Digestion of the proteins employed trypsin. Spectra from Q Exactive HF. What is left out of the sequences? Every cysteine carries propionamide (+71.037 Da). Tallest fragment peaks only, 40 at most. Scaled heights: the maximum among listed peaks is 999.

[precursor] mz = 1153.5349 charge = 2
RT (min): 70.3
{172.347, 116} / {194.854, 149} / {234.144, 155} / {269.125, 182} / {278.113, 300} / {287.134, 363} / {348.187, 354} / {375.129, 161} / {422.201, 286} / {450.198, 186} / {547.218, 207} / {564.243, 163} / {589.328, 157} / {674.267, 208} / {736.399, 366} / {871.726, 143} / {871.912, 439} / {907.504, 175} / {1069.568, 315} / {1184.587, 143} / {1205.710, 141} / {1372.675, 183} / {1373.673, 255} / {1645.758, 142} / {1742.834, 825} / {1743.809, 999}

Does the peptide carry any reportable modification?
None.

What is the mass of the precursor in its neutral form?
That works out to 2305.055 Da: (m/z − 1.00728) × 2.

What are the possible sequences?
ATNYNPGSESTDYGIFQINSK
Match probability: 99%

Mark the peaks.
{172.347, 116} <?> / {194.854, 149} <?> / {234.144, 155} <y2> / {269.125, 182} <b3-H2O> / {278.113, 300} <internal NY> / {287.134, 363} <b3> / {348.187, 354} <y3> / {375.129, 161} <?> / {422.201, 286} <a4> / {450.198, 186} <b4> / {547.218, 207} <b5-NH3> / {564.243, 163} <b5> / {589.328, 157} <y5> / {674.267, 208} <?> / {736.399, 366} <y6> / {871.726, 143} <?> / {871.912, 439} <y16(2+)> / {907.504, 175} <?> / {1069.568, 315} <y9> / {1184.587, 143} <y10> / {1205.710, 141} <?> / {1372.675, 183} <y12> / {1373.673, 255} <y12 isotope> / {1645.758, 142} <y15> / {1742.834, 825} <y16> / {1743.809, 999} <?>

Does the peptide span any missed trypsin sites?
No, none.

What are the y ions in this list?
y2, y3, y5, y6, y9, y10, y12, y15 and y16.